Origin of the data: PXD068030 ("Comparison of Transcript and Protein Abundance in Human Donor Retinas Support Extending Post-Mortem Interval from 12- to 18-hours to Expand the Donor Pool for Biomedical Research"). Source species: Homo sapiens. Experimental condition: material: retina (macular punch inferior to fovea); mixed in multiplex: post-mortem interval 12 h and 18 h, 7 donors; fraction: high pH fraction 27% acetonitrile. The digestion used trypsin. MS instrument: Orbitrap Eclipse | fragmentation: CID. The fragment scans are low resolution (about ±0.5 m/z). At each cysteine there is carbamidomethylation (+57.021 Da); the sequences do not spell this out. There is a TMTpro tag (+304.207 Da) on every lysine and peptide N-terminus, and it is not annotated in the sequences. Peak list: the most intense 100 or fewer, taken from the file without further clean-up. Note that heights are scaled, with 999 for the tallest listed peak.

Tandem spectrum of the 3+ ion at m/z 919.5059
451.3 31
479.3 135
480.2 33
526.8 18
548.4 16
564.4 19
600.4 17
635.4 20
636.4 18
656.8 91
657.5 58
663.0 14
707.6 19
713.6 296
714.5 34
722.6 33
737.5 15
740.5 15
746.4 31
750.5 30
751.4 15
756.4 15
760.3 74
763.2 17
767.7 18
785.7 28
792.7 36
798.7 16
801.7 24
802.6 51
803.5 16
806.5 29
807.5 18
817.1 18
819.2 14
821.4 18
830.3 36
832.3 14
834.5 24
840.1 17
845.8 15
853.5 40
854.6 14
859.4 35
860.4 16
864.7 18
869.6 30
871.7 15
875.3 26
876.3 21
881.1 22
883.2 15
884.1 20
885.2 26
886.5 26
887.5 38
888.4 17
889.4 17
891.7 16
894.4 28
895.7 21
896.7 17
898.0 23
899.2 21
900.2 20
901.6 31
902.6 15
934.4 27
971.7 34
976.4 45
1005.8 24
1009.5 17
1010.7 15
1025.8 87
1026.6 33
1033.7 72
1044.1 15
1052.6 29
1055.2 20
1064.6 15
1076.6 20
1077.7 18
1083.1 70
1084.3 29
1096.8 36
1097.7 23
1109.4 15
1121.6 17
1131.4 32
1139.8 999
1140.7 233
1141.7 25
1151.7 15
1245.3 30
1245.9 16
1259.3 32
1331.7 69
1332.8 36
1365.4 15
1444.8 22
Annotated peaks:
y4	479.3
y7 +VDL	806.5
y12	1331.7
y13 +L	1444.8
b4	1052.6
b6^2+ +FI	656.8
b7^2+ +L	713.6
b13^2+	1025.8
b14^2+ +D	1083.1
b15^2+ +L	1139.8
y4 iso1	480.2
y7 iso1	807.5
y12 iso1	1332.8
Match: DKAEFILPNGQEVDLPISY
Match confidence: confident, 99%
Runners-up: none
Formula: C114[13C]14H200N24[15N]4O38
Monoisotopic mass: 2755.4929 Da
Precursor error: +1.1 ppm
Share of listed intensity explained: 45%
Backbone bonds with an ion: 7 of 18
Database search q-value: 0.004
Protein match: Microtubule-associated protein 1B (MAP1B, P46821)
Protein positions: 447-465
Neutral mass: 2755.496 Da
Termini: one end was not made by the enzyme